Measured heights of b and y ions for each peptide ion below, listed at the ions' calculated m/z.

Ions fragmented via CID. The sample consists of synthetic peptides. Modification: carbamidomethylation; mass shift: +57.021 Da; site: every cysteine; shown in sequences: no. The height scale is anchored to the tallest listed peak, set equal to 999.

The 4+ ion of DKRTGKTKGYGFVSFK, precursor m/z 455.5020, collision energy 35
pk 134.082 1 b3^3, pk 147.113 103 y1, pk 167.764 2 b4^3, pk 191.110 15 y3^2, pk 200.619 8 b3^2, pk 229.470 16 b6^3, pk 240.644 46 y4^2, pk 244.129 14 b2, pk 251.143 11 b4^2, pk 263.152 19 b7^3,
pk 279.653 12 b5^2, pk 294.181 102 y2, pk 305.851 54 b8^3, pk 314.179 37 y5^2, pk 324.858 15 b9^3, pk 342.689 19 y6^2, pk 343.701 77 b6^2, pk 344.855 33 y9^3, pk 379.212 226 b10^3, pk 381.213 551 y3,
pk 394.225 130 b7^2, pk 398.219 185 b11^3, pk 400.230 164 b3, pk 421.236 36 y11^3, pk 424.221 71 y7^2, pk 440.243 172 y12^3, pk 447.242 999 b12^3, pk 458.272 24 b8^2, pk 480.265 551 b13^3, pk 480.282 551 y4,
pk 486.783 98 b9^2, pk 501.278 37 b4, pk 509.276 211 b14^3, pk 525.960 319 y14^3, pk 558.298 197 b15^3, pk 558.299 197 b5, pk 567.303 156 y10^2, pk 568.315 274 b10^2, pk 568.658 274 y15^3, pk 596.825 190 b11^2,
pk 627.350 109 y5, pk 631.351 34 y11^2, pk 659.861 19 y12^2, pk 670.359 290 b12^2, pk 684.372 182 y6, pk 686.394 50 b6, pk 710.385 68 y13^2, pk 719.894 180 b13^2, pk 763.410 363 b14^2, pk 787.442 42 b7,
pk 788.436 12 y14^2, pk 847.435 12 y7, pk 852.483 1 y15^2, pk 904.456 36 y8, pk 915.537 4 b8, pk 972.559 1 b9, pk 1032.551 1 y9, pk 1133.599 1 y10, pk 1135.622 1 b10, pk 1192.643 1 b11,
pk 1339.712 1 b12

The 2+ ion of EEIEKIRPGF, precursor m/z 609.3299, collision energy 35
pk 223.108 16 y2, pk 259.092 160 b2, pk 295.176 1 y5^2, pk 315.161 1 b5^2, pk 320.160 398 y3, pk 359.224 122 y6^2, pk 372.177 54 b3, pk 423.745 75 y7^2, pk 449.753 14 b7^2, pk 476.262 999 y4,
pk 480.287 799 y8^2, pk 498.280 9 b8^2, pk 501.219 82 b4, pk 526.790 175 b9^2, pk 544.809 283 y9^2, pk 589.346 822 y5, pk 629.314 47 b5, pk 717.441 768 y6, pk 742.398 183 b6, pk 846.483 551 y7,
pk 898.499 379 b7, pk 959.567 159 y8, pk 1052.573 5 b9, pk 1088.610 3 y9

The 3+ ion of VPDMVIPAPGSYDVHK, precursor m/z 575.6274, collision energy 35
pk 192.124 3 y3^2, pk 197.128 13 b2, pk 249.637 11 y4^2, pk 284.172 11 y2, pk 312.155 26 b3, pk 331.169 12 y5^2, pk 383.240 57 y3, pk 403.196 7 y7^2, pk 443.196 227 b4, pk 451.722 999 y8^2,
pk 487.241 33 y9^2, pk 498.267 31 y4, pk 535.767 279 y10^2, pk 542.264 25 b5, pk 592.309 65 y11^2, pk 641.843 72 y12^2, pk 655.348 341 b6, pk 661.330 41 y5, pk 707.363 46 y13^2, pk 748.362 40 y6,
pk 752.401 18 b7, pk 764.877 125 y14^2, pk 789.885 63 b15^2, pk 805.384 146 y7, pk 813.403 41 y15^2, pk 823.438 467 b8, pk 902.437 221 y8, pk 920.491 6 b9, pk 973.474 15 y9, pk 977.512 10 b10,
pk 1064.544 2 b11, pk 1070.526 57 y10, pk 1183.611 2 y11, pk 1227.608 1 b12, pk 1342.635 2 b13, pk 1441.703 2 b14

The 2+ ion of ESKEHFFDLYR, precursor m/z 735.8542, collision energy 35
pk 306.143 6 b5^2, pk 338.182 69 y2, pk 345.177 43 b3, pk 357.184 33 y5^2, pk 451.266 659 y3, pk 474.219 171 b4, pk 499.248 67 y7^2, pk 510.725 35 b8^2, pk 563.769 68 y8^2, pk 566.293 184 y4,
pk 567.267 61 b9^2, pk 611.278 113 b5, pk 627.817 360 y9^2, pk 648.798 48 b10^2, pk 671.333 781 y10^2, pk 713.362 999 y5, pk 758.347 82 b6, pk 860.430 616 y6, pk 905.415 53 b7, pk 997.489 777 y7,
pk 1020.442 377 b8, pk 1126.532 408 y8, pk 1133.526 52 b9, pk 1254.627 16 y9, pk 1296.589 76 b10, pk 1341.659 9 y10

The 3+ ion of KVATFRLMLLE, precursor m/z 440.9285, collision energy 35
pk 148.060 71 y1, pk 150.108 1 b3^2, pk 228.171 1 b2, pk 261.145 25 y2, pk 299.208 1 b3, pk 352.216 7 b6^2, pk 374.229 9 y3, pk 400.255 1 b4, pk 408.758 3 b7^2, pk 461.265 1 y7^2,
pk 474.278 48 b8^2, pk 505.269 1 y4, pk 511.789 1 y8^2, pk 530.820 109 b9^2, pk 547.307 1 y9^2, pk 547.324 1 b5, pk 587.362 999 b10^2, pk 596.842 2 y10^2, pk 618.353 2 y5, pk 703.425 1 b6,
pk 774.454 1 y6, pk 816.509 1 b7, pk 921.523 1 y7, pk 947.549 1 b8, pk 1060.634 1 b9